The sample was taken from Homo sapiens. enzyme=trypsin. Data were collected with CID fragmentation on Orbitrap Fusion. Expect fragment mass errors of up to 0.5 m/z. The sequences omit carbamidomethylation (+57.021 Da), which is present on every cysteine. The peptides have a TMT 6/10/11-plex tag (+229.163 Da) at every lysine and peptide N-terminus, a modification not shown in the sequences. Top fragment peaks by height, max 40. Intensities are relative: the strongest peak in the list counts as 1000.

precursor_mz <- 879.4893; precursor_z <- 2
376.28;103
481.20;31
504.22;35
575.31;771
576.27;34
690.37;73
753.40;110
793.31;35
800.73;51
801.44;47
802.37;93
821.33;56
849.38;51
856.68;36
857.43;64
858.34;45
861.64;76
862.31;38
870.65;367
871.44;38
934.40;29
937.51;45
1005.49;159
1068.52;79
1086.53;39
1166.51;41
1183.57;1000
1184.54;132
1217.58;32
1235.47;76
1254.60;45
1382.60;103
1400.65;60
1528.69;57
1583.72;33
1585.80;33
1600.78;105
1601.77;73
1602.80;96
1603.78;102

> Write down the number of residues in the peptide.
Its length is 11 residues.

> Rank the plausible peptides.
{"HRTEALMDAQK": "confident"}

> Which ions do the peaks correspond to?
y1+ 376.28; y2+ 504.22; y3+ 575.31; y4+ 690.37; y5+ 821.33; y6+ 934.40; y7+ 1005.49; y9+ 1235.47; b4+ 753.40; b6+ 937.51; b7+ 1068.52; b8+ 1183.57; b9+ 1254.60; b10+ 1382.60; y9-H2O+ 1217.58; b8-NH3+ 1166.51; prec-H2O++ 870.65; y3+ isotope 576.27; b8+ isotope 1184.54